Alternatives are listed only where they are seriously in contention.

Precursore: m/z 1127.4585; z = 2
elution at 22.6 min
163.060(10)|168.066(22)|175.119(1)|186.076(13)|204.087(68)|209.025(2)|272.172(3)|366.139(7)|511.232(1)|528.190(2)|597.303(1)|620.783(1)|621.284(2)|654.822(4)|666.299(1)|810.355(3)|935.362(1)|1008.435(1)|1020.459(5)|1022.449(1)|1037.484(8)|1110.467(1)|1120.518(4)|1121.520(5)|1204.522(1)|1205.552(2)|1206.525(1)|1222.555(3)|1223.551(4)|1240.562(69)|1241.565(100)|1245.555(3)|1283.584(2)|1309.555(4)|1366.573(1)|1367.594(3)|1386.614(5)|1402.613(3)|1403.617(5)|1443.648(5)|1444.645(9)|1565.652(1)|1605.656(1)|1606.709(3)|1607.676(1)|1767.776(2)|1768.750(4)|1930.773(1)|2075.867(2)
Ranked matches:
  INGSC(cam)SFPR with an N-glycan of about 1216 Da, composition not settled (probable, 90%)
Neutral mass: 2252.902 Da
Peak identities: HexNAc-2H2O at 168.07, y1 at 175.12, HexNAc-H2O at 186.08, HexNAc at 204.09, y2 at 272.17, HexHexNAc at 366.14, Hex2HexNAc at 528.19, Y1 2+ at 620.78, y5 at 666.30, y7 at 810.36, Y0 at 1037.48, Y1 at 1240.56, Y1 M+1 at 1241.57, Y2 at 1443.65, Y2 M+1 at 1444.65, Y4 at 1767.78

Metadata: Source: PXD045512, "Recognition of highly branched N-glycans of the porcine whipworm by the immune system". The sample was obtained from Trichuris suis. Cleaved with trypsin. Acquired on Q Exactive.